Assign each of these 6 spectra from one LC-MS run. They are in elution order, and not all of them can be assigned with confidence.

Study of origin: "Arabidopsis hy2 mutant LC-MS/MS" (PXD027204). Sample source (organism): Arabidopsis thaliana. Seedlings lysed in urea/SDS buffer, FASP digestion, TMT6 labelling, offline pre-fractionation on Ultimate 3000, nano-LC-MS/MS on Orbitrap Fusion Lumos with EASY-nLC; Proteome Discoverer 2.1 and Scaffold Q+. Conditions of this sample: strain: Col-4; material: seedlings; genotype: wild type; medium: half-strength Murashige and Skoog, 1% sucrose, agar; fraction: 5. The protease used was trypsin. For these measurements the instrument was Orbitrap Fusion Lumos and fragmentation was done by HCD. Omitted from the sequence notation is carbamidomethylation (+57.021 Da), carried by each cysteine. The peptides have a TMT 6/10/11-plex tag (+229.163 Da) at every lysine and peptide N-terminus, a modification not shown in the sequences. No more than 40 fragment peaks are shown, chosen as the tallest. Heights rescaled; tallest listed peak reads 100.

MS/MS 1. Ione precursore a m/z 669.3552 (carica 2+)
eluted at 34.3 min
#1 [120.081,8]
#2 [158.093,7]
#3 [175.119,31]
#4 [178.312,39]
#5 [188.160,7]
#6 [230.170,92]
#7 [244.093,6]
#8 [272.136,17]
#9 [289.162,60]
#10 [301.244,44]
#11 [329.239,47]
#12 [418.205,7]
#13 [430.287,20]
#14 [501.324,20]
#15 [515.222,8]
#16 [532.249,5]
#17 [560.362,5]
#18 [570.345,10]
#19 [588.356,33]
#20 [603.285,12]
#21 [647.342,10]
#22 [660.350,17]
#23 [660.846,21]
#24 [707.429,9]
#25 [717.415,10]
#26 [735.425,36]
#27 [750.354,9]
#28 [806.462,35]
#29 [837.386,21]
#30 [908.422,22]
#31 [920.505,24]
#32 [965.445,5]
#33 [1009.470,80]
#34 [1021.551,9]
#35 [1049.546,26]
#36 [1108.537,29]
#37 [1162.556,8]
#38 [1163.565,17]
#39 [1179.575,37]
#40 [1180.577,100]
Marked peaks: y1 175.119; y2 289.162; y3 418.205; y4 532.249; y5 603.285; y6 750.354; y7 837.386; y8 908.422; y9 1009.470; b1 329.239; b2 430.287; b3 501.324; b4 588.356; b5 735.425; b6 806.462; b7 920.505; b8 1049.546; y1-NH3 158.093; y2-NH3 272.136; y4-NH3 515.222; b4-H2O 570.345; b5-H2O 717.415; a1 301.244; a4 560.362; a5 707.429; a8 1021.551; precursor-H2O++ 660.350; precursor-NH3++ 660.846; NE internal 244.093; immonium F 120.081; tag ion 230.170
Suggested sequence: VTASFANENR
Chance of being right: 99%
Competing matches: n/a
Calculated mass: 1336.6938 Da
Peptide ends: one end was not made by the enzyme

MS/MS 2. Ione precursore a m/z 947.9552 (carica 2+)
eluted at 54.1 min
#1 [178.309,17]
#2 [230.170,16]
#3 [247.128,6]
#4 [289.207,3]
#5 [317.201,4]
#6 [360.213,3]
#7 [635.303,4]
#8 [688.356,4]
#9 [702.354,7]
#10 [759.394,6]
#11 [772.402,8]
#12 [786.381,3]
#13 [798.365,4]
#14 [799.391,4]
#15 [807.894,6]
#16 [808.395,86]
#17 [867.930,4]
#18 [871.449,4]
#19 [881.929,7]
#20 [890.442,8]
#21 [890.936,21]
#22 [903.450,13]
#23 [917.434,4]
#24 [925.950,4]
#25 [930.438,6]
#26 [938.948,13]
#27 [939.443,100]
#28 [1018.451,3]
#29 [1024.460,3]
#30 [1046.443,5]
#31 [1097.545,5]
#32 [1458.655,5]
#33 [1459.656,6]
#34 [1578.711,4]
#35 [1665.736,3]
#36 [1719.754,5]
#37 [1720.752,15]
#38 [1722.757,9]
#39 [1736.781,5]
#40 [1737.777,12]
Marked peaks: y5 871.449; y7 1097.545; y11 1578.711; b1 317.201; b4 635.303; b5 798.365; b7 1024.460; b10++ 808.395; b11++ 881.929; b10-H2O++ 799.391; a1 289.207; precursor-H2O++ 938.948; precursor-NH3++ 939.443; tag ion 230.170
Suggested sequence: SGCTYPEKPDFN plus a sodium ion in place of a proton (+21.982 Da), site not determined
Chance of being right: 90%
Competing matches: n/a

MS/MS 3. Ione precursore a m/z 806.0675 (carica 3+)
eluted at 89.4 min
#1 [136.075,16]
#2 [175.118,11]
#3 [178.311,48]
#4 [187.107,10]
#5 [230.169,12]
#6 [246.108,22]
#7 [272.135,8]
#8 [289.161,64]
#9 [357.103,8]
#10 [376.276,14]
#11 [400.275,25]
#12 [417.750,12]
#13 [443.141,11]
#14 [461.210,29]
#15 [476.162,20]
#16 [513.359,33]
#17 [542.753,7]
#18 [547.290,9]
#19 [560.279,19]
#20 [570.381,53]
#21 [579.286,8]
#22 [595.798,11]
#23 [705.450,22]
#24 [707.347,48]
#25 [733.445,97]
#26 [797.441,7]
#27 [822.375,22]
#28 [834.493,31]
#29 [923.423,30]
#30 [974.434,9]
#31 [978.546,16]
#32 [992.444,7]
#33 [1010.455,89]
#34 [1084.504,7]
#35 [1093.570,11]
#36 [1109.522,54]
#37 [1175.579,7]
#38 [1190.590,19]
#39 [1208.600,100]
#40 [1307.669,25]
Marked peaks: y1 175.118; y8 923.423; y9 1010.455; y10 1109.522; y11 1208.600; b2 400.275; b3 513.359; b4 570.381; b5 733.445; b6 834.493; y9-H2O 992.444; y11-H2O 1190.590; y11-H2O++ 595.798; a5 705.450; VS internal 187.107; immonium Y 136.075; tag ion 230.169
Suggested sequence: GILGYTEEDVVSNDFLGDSR as its M+1 isotope
Chance of being right: 99%
Competing matches: n/a
Calculated mass: 2414.1804 Da

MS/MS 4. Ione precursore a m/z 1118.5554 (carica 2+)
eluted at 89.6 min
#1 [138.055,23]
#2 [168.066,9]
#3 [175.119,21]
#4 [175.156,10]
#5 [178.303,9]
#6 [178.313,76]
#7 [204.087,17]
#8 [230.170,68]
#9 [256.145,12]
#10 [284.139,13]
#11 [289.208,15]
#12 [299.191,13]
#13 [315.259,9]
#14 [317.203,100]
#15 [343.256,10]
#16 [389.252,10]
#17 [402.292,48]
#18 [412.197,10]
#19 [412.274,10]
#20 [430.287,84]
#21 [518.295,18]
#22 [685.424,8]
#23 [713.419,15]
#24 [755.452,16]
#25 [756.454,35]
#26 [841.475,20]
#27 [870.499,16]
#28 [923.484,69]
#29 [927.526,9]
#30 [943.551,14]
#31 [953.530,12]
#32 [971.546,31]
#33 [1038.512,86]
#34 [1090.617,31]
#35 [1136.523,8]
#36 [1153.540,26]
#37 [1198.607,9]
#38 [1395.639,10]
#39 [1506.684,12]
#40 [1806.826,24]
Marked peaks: y1 175.119; y3 389.252; y4 518.295; y7 923.484; y8 1038.512; y9 1153.540; y11 1395.639; y14 1806.826; b1 317.203; b2 430.287; b4 713.419; b5 841.475; b8 1198.607; y12-NH3 1506.684; b2-H2O 412.274; a1 289.208; a2 402.292; a4 685.424; PW-CO internal 256.145; PW internal 284.139; PWQ internal 412.197; tag ion 230.170
Suggested sequence: SLPWQNQN(+0.98)DLYEETLR
Chance of being right: 99%
Competing matches: n/a
Calculated mass: 2235.1011 Da

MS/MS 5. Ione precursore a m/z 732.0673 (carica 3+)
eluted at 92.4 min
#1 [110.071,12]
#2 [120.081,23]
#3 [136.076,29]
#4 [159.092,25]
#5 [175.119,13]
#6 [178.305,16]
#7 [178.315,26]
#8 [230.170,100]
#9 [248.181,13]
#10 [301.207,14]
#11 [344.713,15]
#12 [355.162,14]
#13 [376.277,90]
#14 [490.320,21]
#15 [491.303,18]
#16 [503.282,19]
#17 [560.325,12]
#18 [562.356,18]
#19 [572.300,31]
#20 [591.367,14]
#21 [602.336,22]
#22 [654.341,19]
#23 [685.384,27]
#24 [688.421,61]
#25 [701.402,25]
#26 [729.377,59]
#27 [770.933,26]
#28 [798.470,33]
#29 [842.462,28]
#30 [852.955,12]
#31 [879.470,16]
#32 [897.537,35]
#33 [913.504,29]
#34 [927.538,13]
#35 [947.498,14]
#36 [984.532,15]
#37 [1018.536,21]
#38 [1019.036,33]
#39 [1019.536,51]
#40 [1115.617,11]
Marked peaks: no assignments
Suggested sequence: unidentified

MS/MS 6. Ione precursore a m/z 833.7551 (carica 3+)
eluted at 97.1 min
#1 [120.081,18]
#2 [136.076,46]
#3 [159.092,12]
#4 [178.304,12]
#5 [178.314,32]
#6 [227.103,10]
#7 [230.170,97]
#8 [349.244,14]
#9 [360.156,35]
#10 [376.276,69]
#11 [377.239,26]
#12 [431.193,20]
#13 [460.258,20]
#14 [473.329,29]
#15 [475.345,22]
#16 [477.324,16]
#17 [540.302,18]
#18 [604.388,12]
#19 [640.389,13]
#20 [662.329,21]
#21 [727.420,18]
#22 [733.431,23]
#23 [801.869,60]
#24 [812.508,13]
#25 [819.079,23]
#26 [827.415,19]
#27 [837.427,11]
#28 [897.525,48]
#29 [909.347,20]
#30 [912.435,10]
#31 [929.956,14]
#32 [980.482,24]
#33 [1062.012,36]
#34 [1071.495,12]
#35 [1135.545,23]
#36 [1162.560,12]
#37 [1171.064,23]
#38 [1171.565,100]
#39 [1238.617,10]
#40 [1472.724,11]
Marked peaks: y1 376.276; y2 477.324; y3 640.389; y4 727.420; y6 897.525; y9 1238.617; y11 1472.724; y15++ 929.956; y16++ 980.482; y17++ 1062.012; b1 377.239; b2 540.302; b5 827.415; a1 349.244; immonium F 120.081; immonium Y 136.076; tag ion 230.170
Suggested sequence: FYTGETVYAFGDGLSYTK, carrying a sodium ion in place of a proton (+21.982 Da) at an undetermined site
Chance of being right: 90%
Competing matches: n/a